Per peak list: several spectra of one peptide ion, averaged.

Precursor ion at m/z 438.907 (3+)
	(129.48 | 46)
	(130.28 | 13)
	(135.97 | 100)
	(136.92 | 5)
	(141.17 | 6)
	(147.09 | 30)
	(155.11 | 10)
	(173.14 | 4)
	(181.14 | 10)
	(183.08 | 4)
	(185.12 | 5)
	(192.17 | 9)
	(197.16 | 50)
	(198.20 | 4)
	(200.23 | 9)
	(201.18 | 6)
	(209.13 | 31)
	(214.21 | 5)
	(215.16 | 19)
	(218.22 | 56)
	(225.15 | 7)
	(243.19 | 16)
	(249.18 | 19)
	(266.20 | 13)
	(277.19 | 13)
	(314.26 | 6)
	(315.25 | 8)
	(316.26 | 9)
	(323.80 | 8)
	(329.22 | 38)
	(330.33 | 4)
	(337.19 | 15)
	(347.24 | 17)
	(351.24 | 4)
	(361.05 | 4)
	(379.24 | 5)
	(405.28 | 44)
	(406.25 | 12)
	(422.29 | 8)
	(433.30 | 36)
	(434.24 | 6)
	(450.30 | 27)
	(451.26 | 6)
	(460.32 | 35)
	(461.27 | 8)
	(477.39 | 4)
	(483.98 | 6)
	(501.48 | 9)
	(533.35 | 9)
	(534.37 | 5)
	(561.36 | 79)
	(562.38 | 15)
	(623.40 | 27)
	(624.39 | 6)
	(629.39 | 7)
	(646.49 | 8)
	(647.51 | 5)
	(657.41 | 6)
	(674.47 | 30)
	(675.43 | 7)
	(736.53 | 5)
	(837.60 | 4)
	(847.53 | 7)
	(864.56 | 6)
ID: ELAHQIYLEAK
Estimated probability: 99%
Modified residues: none
Calculated mass: 1313.6980 Da
Share of listed intensity explained: 44%
Backbone bonds with an ion: 9 of 10
Order not fixed by the main ion series: E1-L2
Ions assigned:
147.09 → y1
218.22 → y2
347.24 → y3
460.32 → y4
623.40 → y5
736.53 → y6
864.56 → y7
501.48 → y8++
243.19 → b2
314.26 → b3
200.23 → y2-H2O
847.53 → y7-NH3
225.15 → b2-H2O
561.36 → b5-H2O
215.16 → a2
135.97 → imm. Y
461.27 → y4 13C
562.38 → b5-H2O 13C
624.39 → y5 13C

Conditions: The sample was taken from Zea mays. The fragments were produced by HCD. MS2 resolution: low (0.5 m/z tolerance).